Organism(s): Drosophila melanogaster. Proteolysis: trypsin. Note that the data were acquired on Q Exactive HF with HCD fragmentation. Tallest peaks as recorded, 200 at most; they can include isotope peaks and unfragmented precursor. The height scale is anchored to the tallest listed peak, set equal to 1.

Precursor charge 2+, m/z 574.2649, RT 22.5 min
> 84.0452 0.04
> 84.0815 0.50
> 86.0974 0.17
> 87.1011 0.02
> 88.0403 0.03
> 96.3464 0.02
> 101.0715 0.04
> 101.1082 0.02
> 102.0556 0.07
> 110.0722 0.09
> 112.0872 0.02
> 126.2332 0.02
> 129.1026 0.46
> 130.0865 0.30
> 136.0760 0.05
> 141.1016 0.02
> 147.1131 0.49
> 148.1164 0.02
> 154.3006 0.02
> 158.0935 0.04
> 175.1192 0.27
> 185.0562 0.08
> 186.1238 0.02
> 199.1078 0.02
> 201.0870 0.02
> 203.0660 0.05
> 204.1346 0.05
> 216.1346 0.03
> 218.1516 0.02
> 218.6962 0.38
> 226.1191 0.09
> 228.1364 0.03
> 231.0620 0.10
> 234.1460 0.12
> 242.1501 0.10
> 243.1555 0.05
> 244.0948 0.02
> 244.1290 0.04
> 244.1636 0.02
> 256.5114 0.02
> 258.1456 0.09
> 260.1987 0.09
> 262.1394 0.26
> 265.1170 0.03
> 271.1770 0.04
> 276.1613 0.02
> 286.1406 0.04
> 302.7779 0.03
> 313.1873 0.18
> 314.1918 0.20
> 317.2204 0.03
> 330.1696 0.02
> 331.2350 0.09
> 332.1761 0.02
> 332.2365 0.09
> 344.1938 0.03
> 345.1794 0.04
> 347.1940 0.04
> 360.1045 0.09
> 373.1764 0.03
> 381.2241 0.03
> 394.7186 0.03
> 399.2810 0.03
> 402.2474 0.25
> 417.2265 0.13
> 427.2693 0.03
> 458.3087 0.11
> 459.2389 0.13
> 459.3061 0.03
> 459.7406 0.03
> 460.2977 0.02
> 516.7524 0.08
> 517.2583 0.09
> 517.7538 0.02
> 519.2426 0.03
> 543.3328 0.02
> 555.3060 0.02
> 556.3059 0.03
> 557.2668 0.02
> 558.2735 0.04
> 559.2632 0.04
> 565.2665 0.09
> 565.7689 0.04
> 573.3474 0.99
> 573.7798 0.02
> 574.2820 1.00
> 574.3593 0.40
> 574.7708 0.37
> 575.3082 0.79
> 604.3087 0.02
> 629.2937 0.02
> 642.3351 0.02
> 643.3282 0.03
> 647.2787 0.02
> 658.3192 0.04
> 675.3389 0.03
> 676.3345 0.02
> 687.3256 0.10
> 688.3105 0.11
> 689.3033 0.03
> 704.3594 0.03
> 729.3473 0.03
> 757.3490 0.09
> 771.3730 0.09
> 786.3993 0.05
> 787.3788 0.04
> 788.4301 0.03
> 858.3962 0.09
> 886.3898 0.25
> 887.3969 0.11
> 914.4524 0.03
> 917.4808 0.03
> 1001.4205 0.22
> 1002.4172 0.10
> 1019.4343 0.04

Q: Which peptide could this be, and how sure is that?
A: DDEIRGAEDK
Posterior probability: 99%

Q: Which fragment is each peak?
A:
84.0815 → Imm-K-NH3
147.1131 → y1
129.1026 → y1-H2O
130.0865 → y1-NH3
262.1394 → y2
886.3898 → b8
1001.4205 → b9
86.0974 → Imm-L/I
459.2389 → y8++
887.3969 → b8 isotope
1002.4172 → b9 isotope
231.0620 → b2
565.2665 → p-H2O++
757.3490 → b7
517.2583 → y9++ isotope
858.3962 → a8
360.1045 → b3
516.7524 → y9++
102.0556 → Imm-E
203.0660 → a2
84.0452 → Imm-E-H2O
565.7689 → p-H2O++ isotope
244.1290 → y2-H2O
658.3192 → y6-NH3
675.3389 → y6
394.7186 → y7++
373.1764 → y3-H2O
519.2426 → y5
459.7406 → y8++ isotope
788.4301 → y7
88.0403 → a1
917.4808 → y8
112.0872 → Imm-R-NH3
148.1164 → y1 isotope
629.2937 → b5
101.1082 → Imm-K
87.1011 → Imm-L/I isotope

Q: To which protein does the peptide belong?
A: Endophilin-A (EndoA, Q8T390), residues 179 to 188.

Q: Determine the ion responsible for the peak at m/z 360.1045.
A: mz=360.1045; ion=b3; description=the first 3 residues (DDE), charge 1+

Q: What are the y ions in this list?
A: y1, y2, y5, y6, y7, y8 and y9.

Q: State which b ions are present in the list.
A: b2, b3, b5, b7, b8 and b9.